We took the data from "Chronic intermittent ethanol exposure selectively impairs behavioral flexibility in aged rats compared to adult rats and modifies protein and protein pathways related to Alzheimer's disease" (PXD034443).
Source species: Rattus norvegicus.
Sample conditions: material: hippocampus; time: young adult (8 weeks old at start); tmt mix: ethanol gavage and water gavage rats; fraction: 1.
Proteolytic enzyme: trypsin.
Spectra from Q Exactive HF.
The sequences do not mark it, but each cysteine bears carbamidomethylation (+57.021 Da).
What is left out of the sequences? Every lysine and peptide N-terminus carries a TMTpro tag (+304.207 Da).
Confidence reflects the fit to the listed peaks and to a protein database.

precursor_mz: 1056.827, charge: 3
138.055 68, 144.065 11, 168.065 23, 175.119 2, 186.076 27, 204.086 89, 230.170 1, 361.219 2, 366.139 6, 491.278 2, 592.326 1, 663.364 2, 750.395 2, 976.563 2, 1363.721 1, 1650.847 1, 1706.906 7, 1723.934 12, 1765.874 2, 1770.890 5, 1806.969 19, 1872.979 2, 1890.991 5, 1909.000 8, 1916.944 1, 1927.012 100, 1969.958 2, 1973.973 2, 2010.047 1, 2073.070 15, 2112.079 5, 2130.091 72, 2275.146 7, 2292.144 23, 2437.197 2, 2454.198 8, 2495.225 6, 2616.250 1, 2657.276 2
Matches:
- GETASLLCN[Glycan:HexNAc4Hex3Fuc1]ISVR | 0.90
Modified residues: an N-glycan of composition HexNAc4Hex3Fuc1 on N9
Intensity explained: 86%
Bonds covered: 7 of 12
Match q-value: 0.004
Protein: Immunoglobulin superfamily member 8 (Igsf8, A0A8I6ANQ3)
Residues: 503-515
Peaks accounted for:
1927.012 → Y1
204.086 → HexNAc
2130.091 → Y2
138.055 → HexNAc fragment
186.076 → HexNAc-H2O
2292.144 → Y3
168.065 → HexNAc-2H2O
2073.070 → Y1+Fuc
1723.934 → Y0
144.065 → HexNAc fragment
2454.198 → Y4
366.139 → HexHexNAc
175.119 → y1
976.563 → b7
663.364 → b4
361.219 → y3
750.395 → b5
491.278 → b2
592.326 → b3
1363.721 → b10
2616.250 → Y5